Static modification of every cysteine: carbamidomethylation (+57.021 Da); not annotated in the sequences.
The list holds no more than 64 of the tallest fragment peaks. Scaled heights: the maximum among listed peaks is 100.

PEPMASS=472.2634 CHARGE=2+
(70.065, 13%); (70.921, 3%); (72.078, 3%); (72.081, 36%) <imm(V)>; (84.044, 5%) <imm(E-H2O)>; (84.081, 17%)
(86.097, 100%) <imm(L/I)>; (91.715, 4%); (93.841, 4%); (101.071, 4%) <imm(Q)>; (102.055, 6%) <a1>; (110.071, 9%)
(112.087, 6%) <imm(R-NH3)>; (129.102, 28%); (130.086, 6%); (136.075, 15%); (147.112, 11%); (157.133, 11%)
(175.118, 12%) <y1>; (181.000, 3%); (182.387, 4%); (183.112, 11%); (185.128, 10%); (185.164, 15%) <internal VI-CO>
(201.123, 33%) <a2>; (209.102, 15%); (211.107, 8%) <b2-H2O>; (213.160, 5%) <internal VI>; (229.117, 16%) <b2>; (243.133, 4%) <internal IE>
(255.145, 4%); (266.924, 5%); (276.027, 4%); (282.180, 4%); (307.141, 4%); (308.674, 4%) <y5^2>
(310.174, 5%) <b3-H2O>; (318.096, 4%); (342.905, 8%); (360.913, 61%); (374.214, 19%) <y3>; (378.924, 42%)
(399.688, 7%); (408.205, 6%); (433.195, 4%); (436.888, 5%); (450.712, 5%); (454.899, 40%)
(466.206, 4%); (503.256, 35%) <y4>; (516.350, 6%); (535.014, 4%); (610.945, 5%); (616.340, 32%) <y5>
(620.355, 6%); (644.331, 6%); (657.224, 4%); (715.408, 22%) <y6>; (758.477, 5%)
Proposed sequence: EVVIEAQR
Match confidence: 0.99
Modifications: none
Elemental formula: C40H70N12O14
Mass error: -1.3 ppm
Intensity explained: 47%
Backbone bonds with an ion: 5 of 7
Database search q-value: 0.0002
Organism: Bacillus atrophaeus

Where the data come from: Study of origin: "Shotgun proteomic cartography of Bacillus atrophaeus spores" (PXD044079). Sampled organism(s): Bacillus atrophaeus ATCC 9372. Digestion: trypsin. Instrument of acquisition: Q Exactive HF.